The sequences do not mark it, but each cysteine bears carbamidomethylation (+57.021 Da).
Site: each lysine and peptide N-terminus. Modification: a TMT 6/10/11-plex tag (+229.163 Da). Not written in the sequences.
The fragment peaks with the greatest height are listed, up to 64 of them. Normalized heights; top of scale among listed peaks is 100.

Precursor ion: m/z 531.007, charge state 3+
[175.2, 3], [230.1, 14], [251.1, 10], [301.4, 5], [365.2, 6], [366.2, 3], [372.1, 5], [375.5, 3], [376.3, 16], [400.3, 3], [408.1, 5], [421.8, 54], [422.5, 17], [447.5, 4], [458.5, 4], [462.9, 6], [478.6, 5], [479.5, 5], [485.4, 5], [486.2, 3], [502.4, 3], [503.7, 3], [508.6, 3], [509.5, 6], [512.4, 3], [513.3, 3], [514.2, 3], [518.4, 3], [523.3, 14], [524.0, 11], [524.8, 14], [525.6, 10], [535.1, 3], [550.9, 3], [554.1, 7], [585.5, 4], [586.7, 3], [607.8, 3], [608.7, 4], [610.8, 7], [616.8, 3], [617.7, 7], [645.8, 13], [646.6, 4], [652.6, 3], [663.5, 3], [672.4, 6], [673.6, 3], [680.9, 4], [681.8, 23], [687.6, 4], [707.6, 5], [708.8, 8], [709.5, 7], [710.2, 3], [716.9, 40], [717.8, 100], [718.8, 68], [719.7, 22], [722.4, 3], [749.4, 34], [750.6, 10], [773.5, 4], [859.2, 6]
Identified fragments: 421.8: b4²⁺ | 749.4: y4 | 376.3: y1 | 523.3: y2 | 645.8: y7²⁺ | 750.6: y4+i | 485.4: b3 | 372.1: b2
Best match: AALKPEFK
Confidence in the match: very strong, 98%
Modifications: only the fixed ones; Formula: C67[13C]12H130N13[15N]3O17; Theoretical neutral mass: 1590.0113 Da; Bonds covered: 6 of 7; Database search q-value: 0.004; Neutral mass: 1589.999 Da; Residues whose order the peaks leave open: P5-E6

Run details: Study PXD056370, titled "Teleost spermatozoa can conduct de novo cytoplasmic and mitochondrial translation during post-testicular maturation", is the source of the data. Organism(s): Sparus aurata. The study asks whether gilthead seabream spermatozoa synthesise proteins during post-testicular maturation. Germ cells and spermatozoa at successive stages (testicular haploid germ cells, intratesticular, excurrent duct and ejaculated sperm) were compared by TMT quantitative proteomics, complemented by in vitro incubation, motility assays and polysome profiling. Protease used: trypsin. The method of fragmentation was CID. Low-resolution MS/MS; allow 0.5 m/z on fragment masses.